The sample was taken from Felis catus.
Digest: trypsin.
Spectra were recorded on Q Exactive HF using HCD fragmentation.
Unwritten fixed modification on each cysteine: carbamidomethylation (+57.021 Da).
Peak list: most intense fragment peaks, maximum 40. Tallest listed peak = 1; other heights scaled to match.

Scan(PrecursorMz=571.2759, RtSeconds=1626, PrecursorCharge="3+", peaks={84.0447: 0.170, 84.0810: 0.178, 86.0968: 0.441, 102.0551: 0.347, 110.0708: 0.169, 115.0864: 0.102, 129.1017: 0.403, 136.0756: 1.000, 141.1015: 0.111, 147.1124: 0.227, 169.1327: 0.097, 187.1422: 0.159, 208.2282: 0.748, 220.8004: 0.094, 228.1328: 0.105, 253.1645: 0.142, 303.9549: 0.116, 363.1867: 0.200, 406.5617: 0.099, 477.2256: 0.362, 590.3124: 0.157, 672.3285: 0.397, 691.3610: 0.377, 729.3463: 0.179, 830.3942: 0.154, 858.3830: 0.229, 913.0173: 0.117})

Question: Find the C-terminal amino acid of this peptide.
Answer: It is lysine (K).

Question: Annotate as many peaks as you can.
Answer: 84.0447 -> immonium E-H2O; 84.0810 -> immonium K-NH3; 86.0968 -> immonium L/I; 102.0551 -> immonium E; 129.1017 -> y1-H2O; 136.0756 -> immonium Y; 147.1124 -> y1; 228.1328 -> int(LN); 253.1645 -> b2-NH3; 363.1867 -> y3; 477.2256 -> y4; 590.3124 -> y5; 672.3285 -> b6; 691.3610 -> y6; 729.3463 -> b7; 830.3942 -> a8; 858.3830 -> b8

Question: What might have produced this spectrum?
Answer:
1) LRTEGDGEYTLNSEK [99%]

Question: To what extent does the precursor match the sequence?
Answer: The expected m/z is 571.2760, making the error -0.1 ppm.